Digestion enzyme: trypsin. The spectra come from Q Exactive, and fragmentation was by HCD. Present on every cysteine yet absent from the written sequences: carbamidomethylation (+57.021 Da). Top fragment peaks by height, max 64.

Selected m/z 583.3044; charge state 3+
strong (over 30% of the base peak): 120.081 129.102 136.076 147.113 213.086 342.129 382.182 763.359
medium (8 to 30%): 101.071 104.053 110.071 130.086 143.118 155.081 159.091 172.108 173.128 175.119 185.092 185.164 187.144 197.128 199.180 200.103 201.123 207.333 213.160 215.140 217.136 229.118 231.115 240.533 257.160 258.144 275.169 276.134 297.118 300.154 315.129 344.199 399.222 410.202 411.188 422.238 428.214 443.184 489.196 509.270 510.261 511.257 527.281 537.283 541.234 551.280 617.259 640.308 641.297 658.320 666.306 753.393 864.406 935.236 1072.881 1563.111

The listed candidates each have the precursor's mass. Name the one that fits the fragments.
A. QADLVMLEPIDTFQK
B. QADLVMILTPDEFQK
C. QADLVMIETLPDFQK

Answer: B

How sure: 0.99
Explained peaks: 101.071 a1, 104.053 immonium M, 120.081 immonium F, 129.102 y1-H2O, 130.086 y1-NH3, 147.113 y1, 172.108 a2, 185.092 internal-PD-CO, 185.164 internal-LV-CO, 187.144 internal-LT-CO, 197.128 internal-LT-H2O, 200.103 b2, 201.123 internal-DL-CO, 213.086 internal-PD, 213.160 internal-LV, 215.140 internal-LT, 229.118 internal-DL, 231.115 internal-VM, 257.160 y2-H2O, 258.144 y2-NH3, 275.169 y2, 276.134 internal-FQ, 297.118 b3-H2O, 300.154 internal-ADL, 315.129 b3, 342.129 internal-PDE, 344.199 internal-LVM, 382.182 y6^2+, 399.222 internal-ADLV, 410.202 b4-H2O, 411.188 b4-NH3, 422.238 y3, 428.214 b4, 489.196 internal-PDEF, 509.270 b5-H2O, 527.281 b5, 537.283 y9-NH3^2+, 551.280 y4, 640.308 b6-H2O, 641.297 b6-NH3, 658.320 b6, 666.306 y5, 753.393 b7-H2O, 763.359 y6, 864.406 y7